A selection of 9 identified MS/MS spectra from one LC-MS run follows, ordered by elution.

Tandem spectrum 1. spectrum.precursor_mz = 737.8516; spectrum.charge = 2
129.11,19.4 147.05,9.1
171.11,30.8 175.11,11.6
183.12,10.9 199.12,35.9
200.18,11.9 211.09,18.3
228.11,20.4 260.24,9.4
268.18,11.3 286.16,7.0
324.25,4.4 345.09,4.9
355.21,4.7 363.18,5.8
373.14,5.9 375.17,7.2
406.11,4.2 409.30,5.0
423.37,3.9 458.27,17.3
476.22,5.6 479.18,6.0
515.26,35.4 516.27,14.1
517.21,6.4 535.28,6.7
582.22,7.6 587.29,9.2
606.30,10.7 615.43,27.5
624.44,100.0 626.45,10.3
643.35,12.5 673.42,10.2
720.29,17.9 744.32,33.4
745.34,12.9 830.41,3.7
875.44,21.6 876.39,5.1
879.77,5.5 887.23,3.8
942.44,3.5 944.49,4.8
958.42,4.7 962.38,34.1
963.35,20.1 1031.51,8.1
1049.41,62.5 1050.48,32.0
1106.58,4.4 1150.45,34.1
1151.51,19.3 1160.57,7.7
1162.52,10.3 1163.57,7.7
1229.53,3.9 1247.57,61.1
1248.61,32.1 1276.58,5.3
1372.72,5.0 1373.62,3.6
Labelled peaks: {"y1 +R": 175.11, "y4 +PGE": 458.27, "y5 +G": 515.26, "y6 +Q": 643.35, "y7 +T": 744.32, "y8 +M": 875.44, "y9 +S": 962.38, "y10 +S": 1049.41, "y11 +T": 1150.45, "y12 +P": 1247.57, "y12 2+": 624.44, "b2 +LN": 228.11, "y2-H2O": 286.16, "y9-H2O": 944.49, "y10-H2O": 1031.51, "y12-H2O": 1229.53, "y12-H2O 2+": 615.43, "b2-NH3": 211.09, "b4-NH3": 409.30, "b6-H2O": 582.22, "b9-H2O": 942.44, "y5 13C": 516.27, "y7 13C": 745.34, "y8 13C": 876.39, "y9 13C": 963.35, "y10 13C": 1050.48, "y11 13C": 1151.51, "y12 13C": 1248.61}
Peptide matches:
1. LNPTSSMTQGPGER, 99%
Formula: C59H99N19O23S; Intensity explained: 67%; Stretches of unproven order: L1-N2, P11-E13

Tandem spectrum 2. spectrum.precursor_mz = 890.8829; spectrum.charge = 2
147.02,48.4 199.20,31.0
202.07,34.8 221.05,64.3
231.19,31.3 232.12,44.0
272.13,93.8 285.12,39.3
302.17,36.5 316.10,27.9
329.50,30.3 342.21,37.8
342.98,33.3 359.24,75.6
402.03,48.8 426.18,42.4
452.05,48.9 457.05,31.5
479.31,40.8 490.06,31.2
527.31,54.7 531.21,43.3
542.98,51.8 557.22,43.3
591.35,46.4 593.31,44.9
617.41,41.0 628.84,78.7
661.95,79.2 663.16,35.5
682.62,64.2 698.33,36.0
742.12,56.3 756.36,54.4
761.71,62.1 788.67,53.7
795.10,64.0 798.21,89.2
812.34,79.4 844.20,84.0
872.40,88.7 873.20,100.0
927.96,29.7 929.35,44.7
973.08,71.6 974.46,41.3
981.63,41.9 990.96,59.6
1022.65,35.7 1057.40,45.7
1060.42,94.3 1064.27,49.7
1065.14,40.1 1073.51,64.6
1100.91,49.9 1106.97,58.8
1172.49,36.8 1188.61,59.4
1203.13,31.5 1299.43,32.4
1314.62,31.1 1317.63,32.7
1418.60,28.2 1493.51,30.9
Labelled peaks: {"y2 +PR": 272.13, "y4 +NA": 457.05, "y8": 929.35, "y9 +M": 1060.42, "y10 +Q": 1188.61, "y11 +E": 1317.63, "y12 +T": 1418.60, "b3 +SGS": 232.12, "b6 +MTE": 593.31}
Peptide matches:
1. SGSMTEQMTNEQNAPR, 90%
Formula: C68H113N23O29S2; Intensity explained: 15%; Stretches of unproven order: S1-S3, T9-Q12, N13-A14, P15-R16

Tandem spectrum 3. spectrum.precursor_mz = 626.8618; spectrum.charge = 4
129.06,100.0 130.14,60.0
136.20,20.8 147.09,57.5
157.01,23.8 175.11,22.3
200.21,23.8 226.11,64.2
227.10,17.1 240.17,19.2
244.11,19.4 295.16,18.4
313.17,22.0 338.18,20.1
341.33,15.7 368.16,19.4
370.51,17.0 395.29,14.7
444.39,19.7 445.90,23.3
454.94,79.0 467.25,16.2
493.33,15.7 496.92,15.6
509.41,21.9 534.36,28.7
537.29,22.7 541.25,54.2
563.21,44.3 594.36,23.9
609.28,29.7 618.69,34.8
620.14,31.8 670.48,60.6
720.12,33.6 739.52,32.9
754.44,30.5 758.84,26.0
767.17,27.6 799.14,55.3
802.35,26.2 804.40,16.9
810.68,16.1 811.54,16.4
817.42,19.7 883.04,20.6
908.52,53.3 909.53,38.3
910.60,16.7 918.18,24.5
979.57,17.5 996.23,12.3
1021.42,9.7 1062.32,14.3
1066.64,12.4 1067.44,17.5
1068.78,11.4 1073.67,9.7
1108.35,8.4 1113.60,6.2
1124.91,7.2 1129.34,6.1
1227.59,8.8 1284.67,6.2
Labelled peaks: {"y1 +K": 147.09, "y4 +VVV": 444.39, "y5 +P": 541.25, "y8 +AAK": 811.54, "y9 +P": 908.52, "y9 2+": 454.94, "y10 +A": 979.57, "y11 +S": 1066.64, "y15 2+": 739.52, "y15 3+": 493.33, "b5": 467.25, "b8 +FTS": 802.35, "b11 2+ +PKP": 563.21, "b13 2+ +TN": 670.48, "b14 2+ +V": 720.12, "b15 3+ +S": 509.41, "b16 2+ +A": 799.14, "b18 2+ +PA": 883.04, "y1-H2O": 129.06, "y9 13C": 909.53}
Peptide matches:
1. SGPKPFTSPKPTNVSAPAAKPVVVK, 99%
Formula: C115H190N30O32; Intensity explained: 46%; Stretches of unproven order: S1-P5, F6-S8, P9-K10, T12-N13, A19-K20

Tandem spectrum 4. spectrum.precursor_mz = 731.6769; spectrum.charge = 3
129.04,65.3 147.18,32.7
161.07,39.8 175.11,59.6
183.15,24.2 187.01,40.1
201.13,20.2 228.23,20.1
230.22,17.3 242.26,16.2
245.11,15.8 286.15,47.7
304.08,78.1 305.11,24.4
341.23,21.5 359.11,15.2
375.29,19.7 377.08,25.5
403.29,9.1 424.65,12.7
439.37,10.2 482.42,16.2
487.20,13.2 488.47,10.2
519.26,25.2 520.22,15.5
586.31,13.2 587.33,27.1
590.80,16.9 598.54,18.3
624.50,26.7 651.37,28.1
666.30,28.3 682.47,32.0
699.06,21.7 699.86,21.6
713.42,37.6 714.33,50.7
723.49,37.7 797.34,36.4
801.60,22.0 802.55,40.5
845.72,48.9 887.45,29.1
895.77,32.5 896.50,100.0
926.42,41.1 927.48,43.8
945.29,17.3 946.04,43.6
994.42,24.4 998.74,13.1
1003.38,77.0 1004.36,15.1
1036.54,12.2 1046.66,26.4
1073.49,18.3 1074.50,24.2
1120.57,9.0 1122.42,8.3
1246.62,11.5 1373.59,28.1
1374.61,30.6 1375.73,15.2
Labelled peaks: {"y1 +R": 175.11, "y4 +CLK": 519.26, "y5 +Y": 682.47, "y6 +D": 797.34, "y7 +E": 926.42, "y8 +F": 1073.49, "y11 +GNE": 1373.59, "y14 2+ +STK": 845.72, "y15 2+ +T": 895.77, "y17 2+ +DV": 1003.38, "y18 2+ +S": 1046.66, "b3 +TSD": 304.08, "b4 +V": 403.29, "b9 2+": 439.37, "b11 +NE": 1120.57, "b13 2+ +FE": 699.06, "b17 2+": 946.04, "a2": 161.07, "y2-NH3 or b3-H2O": 286.15, "b10-H2O 2+ or b5-NH3": 487.20}
Peptide matches:
1. TSDVTSTKGNEFEDYCLKR, 99%
Formula: C92H145N25O35S; Intensity explained: 38%; Stretches of unproven order: S6-K8, N10-E11, C16-L17

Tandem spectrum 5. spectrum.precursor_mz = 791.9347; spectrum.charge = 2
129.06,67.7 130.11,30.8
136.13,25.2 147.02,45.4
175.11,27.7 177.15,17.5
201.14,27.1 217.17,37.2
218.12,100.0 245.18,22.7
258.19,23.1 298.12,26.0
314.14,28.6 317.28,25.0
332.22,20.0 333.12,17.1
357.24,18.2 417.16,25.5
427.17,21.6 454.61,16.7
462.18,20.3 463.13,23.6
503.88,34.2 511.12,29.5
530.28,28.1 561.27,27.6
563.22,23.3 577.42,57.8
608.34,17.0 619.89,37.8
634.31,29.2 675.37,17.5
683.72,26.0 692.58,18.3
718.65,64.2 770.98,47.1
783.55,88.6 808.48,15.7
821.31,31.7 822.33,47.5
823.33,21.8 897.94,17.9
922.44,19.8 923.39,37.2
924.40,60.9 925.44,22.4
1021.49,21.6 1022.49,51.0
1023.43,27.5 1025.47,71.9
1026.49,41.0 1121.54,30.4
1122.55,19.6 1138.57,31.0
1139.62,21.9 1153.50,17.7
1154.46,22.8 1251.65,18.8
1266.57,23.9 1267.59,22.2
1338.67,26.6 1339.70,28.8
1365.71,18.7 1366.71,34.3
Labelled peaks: {"y1 +K": 147.02, "y2 +A": 218.12, "y3 +V": 317.28, "y8": 924.40, "y9 +T": 1025.47, "y10 +L": 1138.57, "y11 +L": 1251.65, "y12 +S": 1338.67, "b2 +FP": 245.18, "b3 +S": 332.22, "b10": 1153.50, "b10 2+": 577.42, "b11 +L": 1266.57, "b12 +V": 1365.71, "y1-H2O": 129.06, "y2-NH3": 201.14, "y10-NH3": 1121.54, "b3-H2O": 314.14, "b4-H2O": 427.17, "b9-H2O": 1021.49, "b9-NH3": 1022.49, "a2": 217.17, "a4": 417.16, "a5": 530.28, "y13 2+ or b13 2+": 718.65, "y8 13C": 925.44, "b9-NH3 13C": 1023.43, "y9 13C": 1026.49, "y10-NH3 13C": 1122.55, "y10 13C": 1139.62, "b11 13C": 1267.59}
Peptide matches:
1. FPSLLTHNENLVAK, 99%
Formula: C72H115N19O21; Intensity explained: 54%; Stretches of unproven order: F1-P2, H7-N10

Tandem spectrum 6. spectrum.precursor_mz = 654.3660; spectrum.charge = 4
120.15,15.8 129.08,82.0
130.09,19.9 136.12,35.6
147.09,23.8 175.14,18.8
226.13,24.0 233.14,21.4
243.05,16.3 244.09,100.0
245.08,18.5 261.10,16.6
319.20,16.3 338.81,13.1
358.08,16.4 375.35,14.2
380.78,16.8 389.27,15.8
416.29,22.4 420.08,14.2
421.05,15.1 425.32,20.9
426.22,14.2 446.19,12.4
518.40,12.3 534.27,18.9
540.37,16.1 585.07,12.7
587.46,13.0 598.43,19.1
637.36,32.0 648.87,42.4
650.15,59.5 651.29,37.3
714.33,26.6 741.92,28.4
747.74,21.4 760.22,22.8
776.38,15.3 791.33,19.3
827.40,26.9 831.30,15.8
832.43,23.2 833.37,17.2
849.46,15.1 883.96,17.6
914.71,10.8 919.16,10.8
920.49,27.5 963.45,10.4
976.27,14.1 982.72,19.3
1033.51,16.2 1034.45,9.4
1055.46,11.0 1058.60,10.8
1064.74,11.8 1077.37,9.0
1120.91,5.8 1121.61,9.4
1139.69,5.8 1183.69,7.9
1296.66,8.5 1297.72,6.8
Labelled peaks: {"y1 +K": 147.09, "y2 +P": 244.09, "y6": 714.33, "y7 +I": 827.40, "y11": 1296.66, "y11 2+": 648.87, "y15 2+": 883.96, "y16 2+ +A": 919.16, "y17 2+ +N": 976.27, "b8": 849.46, "b8 2+": 425.32, "b21 3+": 791.33, "y1-H2O": 129.08, "y2-H2O": 226.13, "b4-H2O": 420.08, "b4-NH3": 421.05, "b5-NH3": 534.27, "b8-H2O": 831.30, "b8-NH3": 832.43, "b10-NH3": 1058.60, "precursor-H2O 4+": 650.15, "y11 13C": 1297.72}
Peptide matches:
1. QATHLINALIKDPDKEIDELIPK, 90%
Formula: C117H196N30O37; Intensity explained: 46%; Stretches of unproven order: Q1-I6, L9-D12, P13-E16, D18-I21

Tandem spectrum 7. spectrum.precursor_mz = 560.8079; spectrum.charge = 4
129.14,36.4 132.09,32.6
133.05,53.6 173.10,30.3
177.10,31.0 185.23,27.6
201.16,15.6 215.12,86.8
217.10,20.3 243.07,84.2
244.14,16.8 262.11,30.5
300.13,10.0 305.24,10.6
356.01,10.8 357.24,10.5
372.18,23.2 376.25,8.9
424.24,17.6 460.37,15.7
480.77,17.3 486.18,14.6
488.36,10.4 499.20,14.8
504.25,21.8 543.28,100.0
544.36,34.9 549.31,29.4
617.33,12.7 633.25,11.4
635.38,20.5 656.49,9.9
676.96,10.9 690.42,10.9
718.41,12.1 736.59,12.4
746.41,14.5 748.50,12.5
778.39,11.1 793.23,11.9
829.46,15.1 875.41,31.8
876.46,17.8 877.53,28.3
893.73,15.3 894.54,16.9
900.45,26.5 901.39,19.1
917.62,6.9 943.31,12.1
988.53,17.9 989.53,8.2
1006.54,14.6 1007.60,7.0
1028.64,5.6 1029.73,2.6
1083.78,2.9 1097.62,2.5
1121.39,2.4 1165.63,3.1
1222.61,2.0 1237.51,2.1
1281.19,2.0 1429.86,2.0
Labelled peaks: {"y2 +SR": 262.11, "y6": 690.42, "y8 +PI": 900.45, "y9 +K": 1028.64, "y10 +H": 1165.63, "y14 2+": 793.23, "y16 2+ +EA": 893.73, "y17 2+ +V": 943.31, "b2 +IE": 243.07, "b3 +L": 356.01, "a2": 215.12, "y8 13C": 901.39, "y9 13C": 1029.73}
Peptide matches:
1. IELVEALCGFHKPIVTLDSR, 99%
Formula: C101H166N26O29S; Intensity explained: 26%; Stretches of unproven order: I1-E2, E5-A6, L7-F10, P13-I14, V15-D18, S19-R20

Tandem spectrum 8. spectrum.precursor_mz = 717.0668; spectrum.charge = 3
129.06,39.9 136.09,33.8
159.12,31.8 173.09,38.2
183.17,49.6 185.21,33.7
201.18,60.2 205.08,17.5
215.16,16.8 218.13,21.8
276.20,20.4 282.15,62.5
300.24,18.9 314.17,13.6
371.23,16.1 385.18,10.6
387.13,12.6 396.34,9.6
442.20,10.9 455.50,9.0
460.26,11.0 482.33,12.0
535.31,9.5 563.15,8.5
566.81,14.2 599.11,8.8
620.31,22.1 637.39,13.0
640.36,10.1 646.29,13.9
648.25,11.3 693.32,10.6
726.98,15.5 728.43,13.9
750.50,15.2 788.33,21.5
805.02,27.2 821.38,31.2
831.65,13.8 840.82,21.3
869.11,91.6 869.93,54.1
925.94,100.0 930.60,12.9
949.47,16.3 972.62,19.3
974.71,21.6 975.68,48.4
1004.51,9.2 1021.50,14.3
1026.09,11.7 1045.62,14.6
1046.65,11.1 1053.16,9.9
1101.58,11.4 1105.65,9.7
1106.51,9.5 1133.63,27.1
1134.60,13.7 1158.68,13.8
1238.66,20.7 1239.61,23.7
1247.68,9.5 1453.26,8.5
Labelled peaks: {"y2 +AK": 218.13, "y4 +EL": 460.26, "y6 +AD": 646.29, "y10": 972.62, "y11 +E": 1101.58, "y12 +H": 1238.66, "y12 2+": 620.31, "y14 2+ +TL": 726.98, "y16 2+ +GV": 805.02, "y17 2+ +A": 840.82, "y18 2+ +G": 869.11, "y19 2+ +I": 925.94, "b2 +VT": 201.18, "b3 +V": 300.24, "y1-H2O": 129.06, "y17-H2O 2+": 831.65, "b2-H2O": 183.17, "b3-H2O": 282.15, "a2": 173.09, "y8 or b17 2+": 788.33}
Peptide matches:
1. VTVIGAGVTLHEALAAADELAK, 99%
Formula: C95H161N25O31; Intensity explained: 48%; Stretches of unproven order: V1-T2, G7-V8, T9-L10, A13-A16, A17-D18, E19-L20, A21-K22

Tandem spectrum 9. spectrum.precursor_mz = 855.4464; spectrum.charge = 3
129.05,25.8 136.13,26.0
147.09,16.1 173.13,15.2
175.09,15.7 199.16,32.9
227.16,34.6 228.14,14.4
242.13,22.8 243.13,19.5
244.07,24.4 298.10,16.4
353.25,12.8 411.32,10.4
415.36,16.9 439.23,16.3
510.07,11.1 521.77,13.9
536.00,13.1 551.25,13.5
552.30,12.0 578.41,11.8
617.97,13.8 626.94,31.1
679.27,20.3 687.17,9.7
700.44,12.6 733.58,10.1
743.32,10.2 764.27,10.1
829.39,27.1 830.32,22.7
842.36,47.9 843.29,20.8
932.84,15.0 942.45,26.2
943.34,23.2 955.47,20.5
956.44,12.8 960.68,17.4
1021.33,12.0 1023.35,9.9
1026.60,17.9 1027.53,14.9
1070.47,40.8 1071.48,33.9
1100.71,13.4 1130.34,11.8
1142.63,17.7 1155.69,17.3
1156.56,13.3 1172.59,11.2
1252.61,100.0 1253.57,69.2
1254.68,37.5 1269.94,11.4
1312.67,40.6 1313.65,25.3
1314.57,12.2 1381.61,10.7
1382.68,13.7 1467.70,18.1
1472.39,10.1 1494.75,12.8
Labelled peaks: {"y1 +R": 175.09, "y4 +TFQ": 551.25, "y5 +Q": 679.27, "y6 +Y": 842.36, "y7 +L": 955.47, "y8 +A": 1026.60, "y9 +E": 1155.69, "y9 2+": 578.41, "y10 +P": 1252.61, "y10 2+": 626.94, "y11 +E": 1381.61, "y12 +L": 1494.75, "y15 2+ +ELQ": 932.84, "b6": 700.44, "b7 +E": 829.39, "b7 2+": 415.36, "b8 +L": 942.45, "b9 +Q": 1070.47, "b9 2+": 536.00, "b11 +LE": 1312.67, "y10-H2O 2+": 617.97, "immonium Y": 136.13, "y6 13C": 843.29, "y7 13C": 956.44, "y8 13C": 1027.53, "b9 13C": 1071.48, "y9 13C": 1156.56, "y10 13C": 1253.57, "b11 13C": 1313.65}
Peptide matches:
1. MDRALLELQLEPEALYQTFQR, 99%
Formula: C114H182N30O35S; Intensity explained: 56%; Stretches of unproven order: M1-L6, T18-Q20

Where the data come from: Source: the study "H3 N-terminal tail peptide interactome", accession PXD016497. Organism: Xenopus laevis. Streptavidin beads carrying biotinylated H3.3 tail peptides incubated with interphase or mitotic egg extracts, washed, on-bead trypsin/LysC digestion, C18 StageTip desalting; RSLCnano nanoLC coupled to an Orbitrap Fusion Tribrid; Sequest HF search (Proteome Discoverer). Experimental condition: material: egg extract; extract: biotinylated H3.3 N-terminal tail peptide pull-down, streptavidin beads. The digest was prepared with trypsin. Precursors were fragmented using HCD. Fragment tolerance: 0.5 m/z.